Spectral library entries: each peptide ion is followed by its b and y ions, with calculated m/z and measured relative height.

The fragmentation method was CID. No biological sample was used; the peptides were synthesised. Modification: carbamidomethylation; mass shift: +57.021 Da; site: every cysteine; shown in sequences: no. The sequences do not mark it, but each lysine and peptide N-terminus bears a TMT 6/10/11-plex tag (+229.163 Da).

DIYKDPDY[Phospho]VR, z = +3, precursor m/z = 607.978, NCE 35
345.1971 ... 30 <b1>
458.2812 ... 20 <b2>
489.8049 ... 30 <b4++>
517.2170 ... 80 <y3>
547.3184 ... 999 <b5++>
595.8447 ... 30 <b6++>
601.2944 ... 20 <y7++>
653.3582 ... 190 <b7++>
682.8261 ... 20 <y8++>
729.2968 ... 519 <y5>
739.3681 ... 60 <y9++>
774.8730 ... 60 <b8++>
824.4072 ... 70 <b9++>
844.3237 ... 10 <y6>
1093.6294 ... 10 <b5>

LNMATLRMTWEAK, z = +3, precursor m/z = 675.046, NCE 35
288.6814 ... 37 <y3++>
343.2543 ... 259 <b1>
376.2757 ... 999 <y1>
447.3128 ... 888 <y2>
457.2972 ... 148 <b2>
497.7651 ... 37 <y6++>
515.3074 ... 481 <b7++>
575.8157 ... 148 <y7++>
576.3555 ... 666 <y3>
580.8277 ... 74 <b8++>
588.3377 ... 259 <b3>
631.3516 ... 481 <b9++>
632.3577 ... 370 <y8++>
659.3748 ... 666 <b4>
682.8815 ... 74 <y9++>
718.4001 ... 259 <y10++>
724.3912 ... 74 <b10++>
760.4225 ... 444 <b5>
762.4348 ... 444 <y4>
783.9203 ... 259 <y11++>
788.9125 ... 962 <b11++>
824.4310 ... 296 <b12++>
840.9418 ... 814 <y12++>
863.4824 ... 296 <y5>
873.5065 ... 222 <b6>
994.5229 ... 296 <y6>

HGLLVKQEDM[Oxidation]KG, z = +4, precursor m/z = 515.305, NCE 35
269.1710 ... 130 <b3++>
290.6700 ... 54 <y3++>
325.7130 ... 261 <b4++>
348.1834 ... 76 <y4++>
367.2291 ... 33 <b1>
369.5865 ... 543 <b6+++>
375.2472 ... 293 <b5++>
412.7047 ... 402 <y5++>
424.2506 ... 54 <b2>
433.2972 ... 206 <y2>
437.2444 ... 43 <y7+++>
455.2869 ... 999 <b8+++>
470.2672 ... 195 <y8+++>
476.7340 ... 98 <y6++>
493.6292 ... 597 <b9+++>
507.9619 ... 141 <y9+++>
537.3347 ... 337 <b3>
542.6411 ... 326 <b10+++>
553.8762 ... 521 <b6++>
564.6637 ... 33 <y11+++>
580.3326 ... 152 <y3>
617.9055 ... 250 <b7++>
650.4187 ... 206 <b4>
655.3629 ... 510 <y7++>
661.7270 ... 11 <b11+++>
682.4268 ... 250 <b8++>
695.3596 ... 423 <y4>
704.8972 ... 315 <y8++>
739.9402 ... 130 <b9++>
749.4871 ... 54 <b5>
761.4392 ... 109 <y9++>
824.4022 ... 87 <y5>
952.4607 ... 65 <y6>

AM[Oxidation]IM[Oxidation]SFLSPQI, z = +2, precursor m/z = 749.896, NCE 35
260.1605 ... 10 <y2>
301.2073 ... 10 <b1>
357.2133 ... 480 <y3>
444.2453 ... 210 <y4>
557.3293 ... 50 <y5>
561.3268 ... 70 <b3>
704.3978 ... 20 <y6>
708.3622 ... 60 <b4>
791.4298 ... 10 <y7>
795.3942 ... 20 <b5>
942.4626 ... 110 <b6>
1055.5468 ... 380 <b7>
1142.5787 ... 999 <b8>